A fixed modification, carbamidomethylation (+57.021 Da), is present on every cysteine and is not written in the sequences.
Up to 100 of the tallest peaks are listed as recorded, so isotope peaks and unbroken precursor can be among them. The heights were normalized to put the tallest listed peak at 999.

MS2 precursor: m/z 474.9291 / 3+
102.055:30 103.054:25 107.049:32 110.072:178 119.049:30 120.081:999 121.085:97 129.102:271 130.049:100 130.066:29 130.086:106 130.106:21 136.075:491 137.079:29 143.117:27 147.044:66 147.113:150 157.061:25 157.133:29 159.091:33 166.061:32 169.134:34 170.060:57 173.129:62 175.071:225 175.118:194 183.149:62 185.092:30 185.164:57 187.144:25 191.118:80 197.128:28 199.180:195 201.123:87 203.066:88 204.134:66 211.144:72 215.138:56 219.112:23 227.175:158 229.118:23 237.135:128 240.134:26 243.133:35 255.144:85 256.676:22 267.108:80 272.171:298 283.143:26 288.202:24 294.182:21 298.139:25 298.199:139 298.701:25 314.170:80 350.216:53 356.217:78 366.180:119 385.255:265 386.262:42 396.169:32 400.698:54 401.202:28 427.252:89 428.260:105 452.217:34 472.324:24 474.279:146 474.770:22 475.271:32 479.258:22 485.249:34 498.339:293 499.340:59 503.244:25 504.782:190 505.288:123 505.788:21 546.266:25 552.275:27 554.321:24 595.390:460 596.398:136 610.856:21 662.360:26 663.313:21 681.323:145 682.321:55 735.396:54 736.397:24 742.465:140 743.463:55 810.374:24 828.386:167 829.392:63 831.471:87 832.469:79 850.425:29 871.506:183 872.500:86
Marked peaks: y1 at 175.118 | y2 at 272.171 | y3 at 385.255 | y4 at 498.339 | y5 at 595.390 | y5²⁺ at 298.199 | y6 at 742.465 | y7 at 871.506 | y8²⁺ at 504.782 | y9²⁺ at 554.321 | y10²⁺ at 610.856 | b2 at 203.066 | b5 at 552.275 | b6 at 681.323 | b7 at 828.386 | y2-NH3 at 255.144 | y7-H2O²⁺ at 427.252 | b3-H2O at 298.139 | b6-H2O at 663.313 | b7-H2O at 810.374 | a2 at 175.071 | internal-SI-CO at 173.129 | internal-PL-CO at 183.149 | internal-LL-CO at 199.180 | internal-SI at 201.123 | internal-PL at 211.144 | internal-LL at 227.175 | internal-VH at 237.135 | internal-HE at 267.108 | internal-IVH at 350.216 | internal-IVHE at 479.258 | immonium E at 102.055 | immonium H at 110.072 | immonium F at 120.081 | immonium F 13C at 121.085 | y5²⁺ 13C at 298.701 | y3 13C at 386.262 | y4 13C at 499.340 | y8²⁺ 13C at 505.288 | y8²⁺ 13C2 at 505.788 | y5 13C at 596.398 | b6 13C at 682.321 | y6 13C at 743.463 | b7 13C at 829.392
Potential peptides:
#1 DSIVHEFPLLPR (0.99)
Mods: none
Calculated mass: 1421.7667 Da
Mass error: -0.9 ppm
Share of listed intensity explained: 64%
Bond coverage: 10 of 11
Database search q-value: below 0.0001
Precursor neutral mass: 1421.765 Da
Stretches of unproven order: D1-S2

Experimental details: Sample origin: Nasonia vitripennis. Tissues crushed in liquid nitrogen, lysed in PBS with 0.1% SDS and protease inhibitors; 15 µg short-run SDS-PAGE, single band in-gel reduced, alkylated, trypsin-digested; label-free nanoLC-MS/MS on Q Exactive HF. The digestion used trypsin. Instrument used: Q Exactive HF.